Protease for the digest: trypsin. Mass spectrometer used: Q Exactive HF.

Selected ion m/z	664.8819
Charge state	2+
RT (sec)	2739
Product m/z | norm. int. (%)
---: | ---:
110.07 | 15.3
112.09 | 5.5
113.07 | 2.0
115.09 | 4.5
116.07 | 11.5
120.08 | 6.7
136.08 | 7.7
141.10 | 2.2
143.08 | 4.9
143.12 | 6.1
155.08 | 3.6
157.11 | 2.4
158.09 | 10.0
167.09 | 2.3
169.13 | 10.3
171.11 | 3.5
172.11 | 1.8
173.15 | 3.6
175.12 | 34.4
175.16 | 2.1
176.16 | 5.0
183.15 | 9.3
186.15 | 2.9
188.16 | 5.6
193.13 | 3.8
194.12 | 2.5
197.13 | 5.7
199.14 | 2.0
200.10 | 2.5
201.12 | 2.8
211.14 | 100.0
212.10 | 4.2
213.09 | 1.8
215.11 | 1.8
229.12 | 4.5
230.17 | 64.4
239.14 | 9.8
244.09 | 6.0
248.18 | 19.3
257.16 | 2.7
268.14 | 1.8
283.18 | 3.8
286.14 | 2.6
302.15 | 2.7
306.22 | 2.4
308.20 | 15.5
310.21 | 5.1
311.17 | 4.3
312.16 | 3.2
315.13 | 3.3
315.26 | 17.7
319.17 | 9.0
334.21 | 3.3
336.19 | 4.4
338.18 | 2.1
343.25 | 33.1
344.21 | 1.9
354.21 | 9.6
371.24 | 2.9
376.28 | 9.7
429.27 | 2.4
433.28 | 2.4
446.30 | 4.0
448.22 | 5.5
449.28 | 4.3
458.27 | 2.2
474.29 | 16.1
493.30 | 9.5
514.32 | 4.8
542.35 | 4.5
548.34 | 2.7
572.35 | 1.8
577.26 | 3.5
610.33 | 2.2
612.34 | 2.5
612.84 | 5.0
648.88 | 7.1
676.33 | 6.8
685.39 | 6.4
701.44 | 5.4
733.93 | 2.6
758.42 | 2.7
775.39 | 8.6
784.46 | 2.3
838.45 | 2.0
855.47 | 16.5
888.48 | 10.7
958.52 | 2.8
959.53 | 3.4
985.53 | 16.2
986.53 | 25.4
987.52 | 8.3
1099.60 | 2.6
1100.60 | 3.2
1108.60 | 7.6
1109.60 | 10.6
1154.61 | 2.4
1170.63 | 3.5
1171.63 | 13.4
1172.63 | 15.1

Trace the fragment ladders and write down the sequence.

Precursor neutral mass is 1327.749 Da (m/z 664.8819, charge state 2+).

In the y series, reading runs from the C-terminus and begins at water plus a proton (19.018):
y1 175.12: +156.10 = R
y3 371.24: +196.12 = a gap consistent with P + V
y4 458.27: +87.03 = S
y? 758.42: +300.15 = residues left unassigned
y? 855.47: +97.05 = P
Step from the final y ion to the whole peptide (MH+): 473.29 = a gap consistent with F + P, or L/I + M, after taking off the terminal +229.16

b ions: N-terminus first, starting mass one proton (1.007):
b1 343.25: +342.24 = L/I with the terminal +229.16
b2 474.29: +131.04 = M
b? 685.39: +211.10 = a gap consistent with N + P
b? 784.46: +99.07 = V
b? 958.52: +174.06 = perhaps S + S
MH+ minus water minus the last b ion: 352.23 = residues left unassigned

b 685.39 plus y 758.42 differs from the neutral mass plus two protons by 114.05 = perhaps N, or G + G
b 784.46 plus y 458.27 differs from the neutral mass plus two protons by 87.03 = S

Partial sequence: (tmt)-LMP[gap 114.05]VSS[gap 196.12]R. Any L could be I.

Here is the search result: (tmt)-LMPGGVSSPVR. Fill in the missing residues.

114.05: GG, 114.043 by calculation
196.12: PV, 196.121 by calculation
Total: 1327.748 Da calculated, 1327.749 Da from the precursor.

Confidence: secure
Peak labels:
y_1	175.12
y_3	371.24
y_4	458.27
y_8	758.42
y_9	855.47
b_1	343.25
b_2	474.29
b_5	685.39
b_6	784.46
b_8	958.52
y_1-H2O	157.11
y_1-NH3	158.09
y_2-NH3	257.16
y_3-NH3	354.21
y_9-NH3	838.45
a_1	315.26
a_2	446.30
internal-PGG	212.10
internal-PGGV	311.17
immonium R-NH3	112.09
intact tag	230.17